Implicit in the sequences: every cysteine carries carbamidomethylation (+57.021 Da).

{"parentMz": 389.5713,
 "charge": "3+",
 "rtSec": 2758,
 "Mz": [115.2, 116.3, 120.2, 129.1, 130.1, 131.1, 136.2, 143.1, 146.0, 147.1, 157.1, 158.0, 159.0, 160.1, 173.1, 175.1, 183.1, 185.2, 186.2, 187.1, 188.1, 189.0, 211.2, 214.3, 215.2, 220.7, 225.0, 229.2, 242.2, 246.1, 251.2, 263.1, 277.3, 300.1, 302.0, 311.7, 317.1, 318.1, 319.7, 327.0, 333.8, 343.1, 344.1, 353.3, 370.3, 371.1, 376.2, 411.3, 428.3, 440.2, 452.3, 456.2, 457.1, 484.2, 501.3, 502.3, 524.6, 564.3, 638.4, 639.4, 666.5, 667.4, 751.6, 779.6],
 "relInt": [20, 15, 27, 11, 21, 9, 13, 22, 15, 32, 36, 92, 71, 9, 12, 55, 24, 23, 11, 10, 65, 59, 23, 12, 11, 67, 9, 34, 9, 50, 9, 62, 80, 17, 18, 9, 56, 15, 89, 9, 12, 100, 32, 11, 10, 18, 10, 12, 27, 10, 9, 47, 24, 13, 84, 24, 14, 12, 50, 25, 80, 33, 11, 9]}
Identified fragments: 157.1 [y1-H2O+]; 175.1 [y1+]; 246.1 [y2+]; 251.2 [y5++]; 277.3 [b5++]; 300.1 [y3-NH3+]; 317.1 [y3+]; 333.8 [b6++]; 343.1 [b3+]; 371.1 [y4-NH3+]; 456.2 [b4+]; 501.3 [y5+]; 502.3 [y5+ M+1]
Best candidate: ADRIPLLAAAR (99%)
Modified residues: none; Elemental formula: C51H91N17O14; Monoisotopic mass: 1165.6931 Da; Precursor error: -0.9 ppm; Neutral mass: 1165.692 Da; Stretches of unproven order: A1-R3, L7-A8

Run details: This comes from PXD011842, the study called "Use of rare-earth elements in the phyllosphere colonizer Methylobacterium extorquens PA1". The sample is from Methylorubrum extorquens PA1. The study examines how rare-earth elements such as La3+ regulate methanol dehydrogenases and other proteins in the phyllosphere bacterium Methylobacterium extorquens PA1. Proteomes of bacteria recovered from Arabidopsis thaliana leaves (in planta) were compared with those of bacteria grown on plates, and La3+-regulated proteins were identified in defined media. Conditions of this sample: strain: PA1; material: bacterial cells. Digested with trypsin. Spectra from Orbitrap Fusion, fragmentation method HCD. Fragment tolerance: 0.5 m/z.